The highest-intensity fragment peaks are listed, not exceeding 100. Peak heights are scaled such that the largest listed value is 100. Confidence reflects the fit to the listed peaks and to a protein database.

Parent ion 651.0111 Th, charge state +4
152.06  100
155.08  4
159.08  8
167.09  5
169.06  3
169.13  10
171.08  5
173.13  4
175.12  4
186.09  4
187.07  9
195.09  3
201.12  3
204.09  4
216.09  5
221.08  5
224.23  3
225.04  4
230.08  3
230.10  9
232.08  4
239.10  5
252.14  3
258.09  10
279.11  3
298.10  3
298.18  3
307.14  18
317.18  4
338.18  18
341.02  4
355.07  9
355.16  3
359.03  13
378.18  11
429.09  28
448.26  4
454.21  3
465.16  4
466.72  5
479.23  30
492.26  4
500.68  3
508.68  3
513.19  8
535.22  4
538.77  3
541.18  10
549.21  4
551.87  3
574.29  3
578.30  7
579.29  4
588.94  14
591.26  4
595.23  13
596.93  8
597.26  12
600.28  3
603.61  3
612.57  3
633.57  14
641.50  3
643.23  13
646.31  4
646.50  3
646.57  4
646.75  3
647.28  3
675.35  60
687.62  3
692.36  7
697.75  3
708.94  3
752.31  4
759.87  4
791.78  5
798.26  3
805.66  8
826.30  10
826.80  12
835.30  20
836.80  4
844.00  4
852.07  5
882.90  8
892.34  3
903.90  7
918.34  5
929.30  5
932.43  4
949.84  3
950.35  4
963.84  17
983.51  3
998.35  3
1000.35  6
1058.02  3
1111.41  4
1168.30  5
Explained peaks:
159.08,a2
169.06,b2-H2O
187.07,b2
298.18,internal PVT
307.14,y2
338.18,y6^2+
378.18,y3
465.16,b8^2+
466.72,y8^2+
479.23,y4
500.68,b9^2+
513.19,a5
541.18,b5
578.30,y5
646.50,precursor-H2O^4+
646.75,precursor-NH3^4+
675.35,y6
687.62,y18^3+
697.75,b12^2+
752.31,y20^3+
791.78,b14^2+
798.26,b7
805.66,y21^3+
826.30,b15-H2O^2+
826.80,b15-H2O^2+ iso1
835.30,b15^2+
844.00,y22^3+
929.30,b8
932.43,y8
963.84,b17^2+
Assignment: ADC(cam)GHPC(cam)MAPC(cam)HTSSPC(cam)PVTAC(cam)K (confidence 99%)
Molecular formula: C102H161N33O35S6
Backbone bonds with an ion: 15 of 22
Order not fixed by the main ion series: G4-H5, P6-C7, P10-H12, T13-S14, P16-C17, C22-K23

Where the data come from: Enzyme used for proteolysis: trypsin. Ions fragmented via HCD.